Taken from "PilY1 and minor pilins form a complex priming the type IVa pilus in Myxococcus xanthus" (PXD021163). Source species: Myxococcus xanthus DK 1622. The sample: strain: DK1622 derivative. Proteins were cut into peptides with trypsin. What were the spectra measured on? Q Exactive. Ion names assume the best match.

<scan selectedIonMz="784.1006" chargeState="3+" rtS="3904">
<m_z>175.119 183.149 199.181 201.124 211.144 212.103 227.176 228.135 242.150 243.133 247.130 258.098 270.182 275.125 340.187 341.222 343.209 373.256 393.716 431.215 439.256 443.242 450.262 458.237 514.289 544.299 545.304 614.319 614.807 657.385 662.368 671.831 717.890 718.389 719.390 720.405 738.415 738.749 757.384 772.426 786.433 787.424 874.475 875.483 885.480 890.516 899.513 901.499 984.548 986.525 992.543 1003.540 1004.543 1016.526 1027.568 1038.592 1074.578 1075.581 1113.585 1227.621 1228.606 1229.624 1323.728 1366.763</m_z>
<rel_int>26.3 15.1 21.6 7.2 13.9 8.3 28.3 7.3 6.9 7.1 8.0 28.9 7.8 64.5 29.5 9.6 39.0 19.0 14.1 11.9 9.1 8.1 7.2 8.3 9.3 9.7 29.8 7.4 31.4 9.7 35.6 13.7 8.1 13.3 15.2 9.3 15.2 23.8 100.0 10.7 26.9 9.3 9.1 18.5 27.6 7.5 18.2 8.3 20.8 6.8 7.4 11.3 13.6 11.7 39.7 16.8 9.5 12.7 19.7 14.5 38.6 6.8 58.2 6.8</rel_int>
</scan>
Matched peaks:
mz,ion
175.12,y1
183.15,PL-CO internal
199.18,LL-CO internal
211.14,PL internal
227.18,LL internal
242.15,LQ internal
243.13,LE internal
247.13,a2
270.18,GVL internal
275.13,b2
340.19,PLE internal
373.26,y3
393.72,b7++
431.22,b4
439.26,PLEV internal
443.24,y8++
450.26,b8++
514.29,b9++
544.30,b5
545.30,y5
657.39,b6
662.37,y12++
717.89,y13-NH3++
738.42,y20+++
738.75,y20+++ isotope
757.38,y7
786.43,b7
885.48,y8
899.51,b8
984.55,y9
1027.57,b9
1038.59,y19++
1113.59,y10
1323.73,y12
Sequence: HHGVLLELQPLEVKPDGDVVR (high)
Elemental formula: C105H172N30O31 | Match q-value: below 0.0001 | Species: Myxococcus xanthus
Apparently also in the isolation window: ADFGTAQGVFIDPAR/2 at m/z 782.89, with y3 343.21, y4 458.24, y6 718.39, y8 874.48